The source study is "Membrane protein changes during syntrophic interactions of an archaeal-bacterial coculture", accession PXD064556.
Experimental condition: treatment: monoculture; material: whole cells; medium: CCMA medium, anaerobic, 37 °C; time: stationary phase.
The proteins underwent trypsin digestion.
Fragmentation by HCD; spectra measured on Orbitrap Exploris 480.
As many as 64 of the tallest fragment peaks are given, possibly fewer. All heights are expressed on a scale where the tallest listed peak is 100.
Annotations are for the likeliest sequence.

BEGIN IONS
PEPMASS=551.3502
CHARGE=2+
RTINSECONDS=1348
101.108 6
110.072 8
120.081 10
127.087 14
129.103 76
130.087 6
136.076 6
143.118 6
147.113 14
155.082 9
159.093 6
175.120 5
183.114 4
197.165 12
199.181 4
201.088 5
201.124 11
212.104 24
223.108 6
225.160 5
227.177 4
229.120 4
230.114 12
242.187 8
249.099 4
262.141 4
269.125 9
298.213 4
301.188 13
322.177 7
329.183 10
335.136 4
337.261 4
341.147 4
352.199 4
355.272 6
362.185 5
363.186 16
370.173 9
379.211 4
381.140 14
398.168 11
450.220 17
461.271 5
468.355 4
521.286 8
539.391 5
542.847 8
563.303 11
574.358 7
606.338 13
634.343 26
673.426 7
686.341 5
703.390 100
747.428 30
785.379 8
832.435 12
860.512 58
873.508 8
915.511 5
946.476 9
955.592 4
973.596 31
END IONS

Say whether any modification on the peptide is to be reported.
No, there is none to report.

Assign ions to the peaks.
a1 at 101.108; y1-H2O at 129.103; y1-NH3 at 130.087; y1 at 147.113; b2-NH3 at 225.160; b2 at 242.187; y2 at 262.141; internal-LLA at 298.213; b3-H2O at 337.261; b3 at 355.272; y3 at 363.186; y4 at 450.220; b4 at 468.355; b5 at 539.391; y5 at 563.303; y6 at 634.343; y7 at 747.428; y8 at 860.512; b9 at 955.592; y9 at 973.596

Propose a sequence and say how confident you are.
KLLLAISTDK (confidence 0.99)
Probable co-eluting peptide: EVAEVILNSK (2+), giving b2 at 229.120; y4 at 461.271; y5 at 574.358; y6 at 673.426; y8 at 873.508